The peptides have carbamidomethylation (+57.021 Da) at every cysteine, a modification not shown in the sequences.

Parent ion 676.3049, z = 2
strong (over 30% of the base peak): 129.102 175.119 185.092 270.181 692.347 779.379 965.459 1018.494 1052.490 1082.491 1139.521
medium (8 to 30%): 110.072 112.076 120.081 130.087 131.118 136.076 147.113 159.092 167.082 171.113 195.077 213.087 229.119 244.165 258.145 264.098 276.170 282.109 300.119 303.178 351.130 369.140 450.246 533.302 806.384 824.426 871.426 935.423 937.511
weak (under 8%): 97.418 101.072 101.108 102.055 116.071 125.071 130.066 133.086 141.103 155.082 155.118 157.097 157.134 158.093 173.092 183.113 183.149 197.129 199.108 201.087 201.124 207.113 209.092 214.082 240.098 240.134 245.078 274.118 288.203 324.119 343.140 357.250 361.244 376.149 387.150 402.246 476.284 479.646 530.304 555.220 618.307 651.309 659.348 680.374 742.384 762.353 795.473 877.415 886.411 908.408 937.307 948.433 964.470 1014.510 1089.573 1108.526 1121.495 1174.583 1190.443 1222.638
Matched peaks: 101.072 [imm Q] | 120.081 [imm F] | 158.093 [y1-NH3+] | 159.092 [imm W] | 175.119 [y1+] | 185.092 [a2+] | 195.077 [b2-H2O+] | 213.087 [b2+] | 274.118 [internal SW] | 282.109 [b3-H2O+] | 300.119 [b3+] | 303.178 [y2+] | 369.140 [b4-H2O+] | 387.150 [b4+] | 450.246 [y3+] | 555.220 [b5-H2O+] | 692.347 [y5+] | 762.353 [y6-NH3+] | 779.379 [y6+] | 948.433 [y7-NH3+] | 965.459 [y7+] | 1052.490 [y8+] | 1139.521 [y9+]
Candidate: DPSSWSNQFQR (secure)
Error: -0.0 ppm
Explained intensity: 44%
Backbone bonds with an ion: 8 of 10
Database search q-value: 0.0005
Protein match: Partitioning defective 3 homolog (Pard3, Q99NH2)
Position in protein: 205-215
Taxon: Mus musculus

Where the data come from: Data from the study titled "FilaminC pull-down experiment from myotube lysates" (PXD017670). Species listed for the study: Homo sapiens and Mus musculus. Sample conditions: strain: C2 myotubes; material: myotube lysate pull-down eluate (gel band). The protease used was trypsin. The data come from Q Exactive. These are deconvoluted peaks, so an ion of higher charge, the precursor included, can appear at its 1+ m/z.